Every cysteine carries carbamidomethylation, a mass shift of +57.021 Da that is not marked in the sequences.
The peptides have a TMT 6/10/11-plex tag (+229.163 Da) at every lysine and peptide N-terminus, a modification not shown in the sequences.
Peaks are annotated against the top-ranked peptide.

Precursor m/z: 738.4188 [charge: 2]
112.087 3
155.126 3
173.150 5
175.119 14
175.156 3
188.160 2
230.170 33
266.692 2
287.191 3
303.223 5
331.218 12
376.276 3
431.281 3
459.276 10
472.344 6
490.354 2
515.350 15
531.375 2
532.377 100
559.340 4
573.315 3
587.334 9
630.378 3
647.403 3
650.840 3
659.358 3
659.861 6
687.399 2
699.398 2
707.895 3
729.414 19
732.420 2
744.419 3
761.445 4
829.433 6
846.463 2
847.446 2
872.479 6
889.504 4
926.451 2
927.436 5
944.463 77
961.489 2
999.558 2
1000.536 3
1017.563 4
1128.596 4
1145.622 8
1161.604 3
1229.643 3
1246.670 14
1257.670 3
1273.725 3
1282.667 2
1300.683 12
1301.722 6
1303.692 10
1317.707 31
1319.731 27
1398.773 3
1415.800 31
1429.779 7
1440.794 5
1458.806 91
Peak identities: 175.119 = y1 +R | 532.377 = y2 +K | 647.403 = y3 +D | 761.445 = y4 +N | 889.504 = y5 +Q | 1017.563 = y6 +Q | 1145.622 = y7 +Q | 573.315 = y7^2+ | 331.218 = b1 +T | 459.276 = b2 +Q | 587.334 = b3 +Q | 829.433 = b5 +QN | 944.463 = b6 +D | 1301.722 = b7 +K | 515.350 = y2-NH3 | 630.378 = y3-NH3 | 744.419 = y4-NH3 | 872.479 = y5-NH3 | 999.558 = y6-H2O | 1000.536 = y6-NH3 | 1128.596 = y7-NH3 | 926.451 = b6-H2O | 927.436 = b6-NH3 | 303.223 = a1 | 431.281 = a2 | 559.340 = a3 | 1273.725 = a7 | 729.414 = p-H2O^2+ | 112.087 = Imm-R-NH3 | 230.170 = whole tag
Possible identities: {"TQQQNDKR": "almost certain, 99%"}
Chemical formula: C55[13C]8H108N18[15N]2O20 | Calculated monoisotopic mass: 1474.8258 Da | Precursor mass error: -1.9 ppm | Residues the ladder does not order: none

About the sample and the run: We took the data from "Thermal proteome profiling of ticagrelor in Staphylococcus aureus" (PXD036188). The biological material was derived from Staphylococcus aureus. Sample conditions: tmt mix: ticagrelor doses and temperatures (2D thermal proteome profiling). Proteins were proteolysed with trypsin. For these measurements the instrument was Q Exactive.